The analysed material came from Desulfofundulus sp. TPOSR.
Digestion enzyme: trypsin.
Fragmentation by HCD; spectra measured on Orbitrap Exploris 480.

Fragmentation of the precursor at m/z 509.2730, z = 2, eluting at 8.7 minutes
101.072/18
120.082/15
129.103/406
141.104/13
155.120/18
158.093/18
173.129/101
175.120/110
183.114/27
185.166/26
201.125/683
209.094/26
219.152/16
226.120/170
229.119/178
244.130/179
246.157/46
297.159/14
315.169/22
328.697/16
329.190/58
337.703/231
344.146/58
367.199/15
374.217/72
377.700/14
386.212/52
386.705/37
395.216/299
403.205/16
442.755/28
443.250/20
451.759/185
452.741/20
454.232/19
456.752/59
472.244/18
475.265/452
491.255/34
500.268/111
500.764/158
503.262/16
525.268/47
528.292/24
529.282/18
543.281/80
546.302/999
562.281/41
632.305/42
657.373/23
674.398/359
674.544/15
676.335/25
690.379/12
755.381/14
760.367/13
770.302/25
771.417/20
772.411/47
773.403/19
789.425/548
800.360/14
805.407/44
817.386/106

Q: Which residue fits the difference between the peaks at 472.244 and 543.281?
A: The spacing of 71.037 matches alanine (A), whose residue mass is 71.037.

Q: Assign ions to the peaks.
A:
| m/z | ion |
|---|---|
| 175.120 | y1 |
| 246.157 | y2 |
| 374.217 | y3 |
| 475.265 | y4 |
| 546.302 | y5 |
| 674.398 | y6 |
| 337.703 | y6^2 |
| 789.425 | y7 |
| 395.216 | y7^2 |
| 451.759 | y8^2 |
| 229.119 | b2 |
| 344.146 | b3 |
| 472.244 | b4 |
| 543.281 | b5 |
| 158.093 | y1-NH3 |
| 528.292 | y5-H2O |
| 657.373 | y6-NH3 |
| 328.697 | y6-H2O^2 |
| 329.190 | y6-NH3^2 |
| 771.417 | y7-H2O |
| 386.212 | y7-H2O^2 |
| 386.705 | y7-NH3^2 |
| 442.755 | y8-H2O^2 |
| 443.250 | y8-NH3^2 |
| 454.232 | b4-H2O |
| 525.268 | b5-H2O |
| 201.125 | a2 |
| 500.268 | precursor-H2O^2 |
| 500.764 | precursor-NH3^2 |
| 244.130 | int(DK) |
| 315.169 | int(DKA) |
| 101.072 | Imm-Q |

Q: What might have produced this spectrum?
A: DLDKATQAR (confidence 99%)

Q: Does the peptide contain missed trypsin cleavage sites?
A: Missed cleavages: 1; C-terminal to K4.

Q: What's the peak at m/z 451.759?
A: The ion y8^2 gives the peak at m/z 451.759; it corresponds to the last 8 residues (LDKATQAR), charge 2+.

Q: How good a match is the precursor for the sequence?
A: The mass error is +6.3 ppm, as the calculated m/z is 509.2698.